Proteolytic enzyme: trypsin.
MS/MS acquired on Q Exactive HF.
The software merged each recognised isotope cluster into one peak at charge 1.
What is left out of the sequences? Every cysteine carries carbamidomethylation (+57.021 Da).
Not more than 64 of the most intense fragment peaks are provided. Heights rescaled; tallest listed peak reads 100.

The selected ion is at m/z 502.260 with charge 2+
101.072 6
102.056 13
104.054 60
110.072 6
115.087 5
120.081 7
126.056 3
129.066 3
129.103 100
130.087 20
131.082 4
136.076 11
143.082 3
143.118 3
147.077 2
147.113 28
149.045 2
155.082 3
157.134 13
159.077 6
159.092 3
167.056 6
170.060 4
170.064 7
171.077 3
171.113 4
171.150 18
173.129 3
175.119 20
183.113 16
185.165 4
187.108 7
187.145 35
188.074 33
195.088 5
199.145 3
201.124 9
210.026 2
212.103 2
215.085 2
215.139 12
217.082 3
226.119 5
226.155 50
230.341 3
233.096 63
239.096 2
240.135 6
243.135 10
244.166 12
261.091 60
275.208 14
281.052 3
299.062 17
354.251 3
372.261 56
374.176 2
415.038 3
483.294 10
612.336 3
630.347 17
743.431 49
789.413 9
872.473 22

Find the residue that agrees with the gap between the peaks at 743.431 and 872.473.
The difference is 129.042, which corresponds to glutamate (E), residue mass 129.043.

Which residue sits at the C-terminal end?
Lysine, i.e. K.

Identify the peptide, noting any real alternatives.
MEIEEPKK 99%

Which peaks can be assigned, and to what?
imm. E = 102.06, imm. M = 104.05, y(1)-H2O = 129.10, y(1)-NH3 = 130.09, y(1) = 147.11, EI-CO internal = 215.14, PK internal = 226.16, a(2) = 233.10, EI internal = 243.14, b(2) = 261.09, y(2) = 275.21, y(3)-H2O = 354.25, y(3) = 372.26, b(3) = 374.18, y(4)-H2O = 483.29, y(5)-H2O = 612.34, y(5) = 630.35, y(6) = 743.43, y(7) = 872.47

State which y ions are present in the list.
y1, y2, y3, y5, y6 and y7.

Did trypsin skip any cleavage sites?
1, namely after K7.

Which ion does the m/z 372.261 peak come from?
m/z 372.261, ion y(3), the last 3 residues (PKK), charge 1+.

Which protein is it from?
GTP-binding protein 4 (Gtpbp4, Q99ME9), residues 388 to 395.